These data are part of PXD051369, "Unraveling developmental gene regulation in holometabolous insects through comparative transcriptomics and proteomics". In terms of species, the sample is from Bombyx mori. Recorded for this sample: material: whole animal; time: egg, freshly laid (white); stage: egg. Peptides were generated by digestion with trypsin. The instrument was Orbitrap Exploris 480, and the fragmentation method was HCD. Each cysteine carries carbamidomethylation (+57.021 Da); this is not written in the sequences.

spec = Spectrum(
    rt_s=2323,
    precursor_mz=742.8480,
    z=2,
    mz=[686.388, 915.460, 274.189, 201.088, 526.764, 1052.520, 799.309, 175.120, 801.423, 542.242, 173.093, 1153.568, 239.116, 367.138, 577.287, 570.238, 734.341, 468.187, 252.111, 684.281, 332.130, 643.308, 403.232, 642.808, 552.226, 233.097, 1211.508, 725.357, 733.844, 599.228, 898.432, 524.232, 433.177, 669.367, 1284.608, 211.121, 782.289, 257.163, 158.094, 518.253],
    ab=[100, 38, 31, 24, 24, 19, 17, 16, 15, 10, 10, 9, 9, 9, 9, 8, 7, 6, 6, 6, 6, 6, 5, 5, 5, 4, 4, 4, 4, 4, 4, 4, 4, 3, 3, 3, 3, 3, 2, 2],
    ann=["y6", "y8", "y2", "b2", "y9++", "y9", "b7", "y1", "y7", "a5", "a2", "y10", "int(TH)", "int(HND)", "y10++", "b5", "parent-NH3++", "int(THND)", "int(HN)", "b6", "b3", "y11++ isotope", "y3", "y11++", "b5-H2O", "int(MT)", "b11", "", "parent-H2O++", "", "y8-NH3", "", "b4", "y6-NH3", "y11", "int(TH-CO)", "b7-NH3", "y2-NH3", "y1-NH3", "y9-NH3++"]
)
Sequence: AEMTHNDPSVEVR - 0.99
Mods: none
Formula: C60H97N19O23S
Theoretical neutral mass: 1483.6725 Da
Matched intensity: 97%
Bonds covered: 9 of 12
Measured neutral mass: 1483.681 Da
Residues whose order the peaks leave open: A1-E2, P8-V10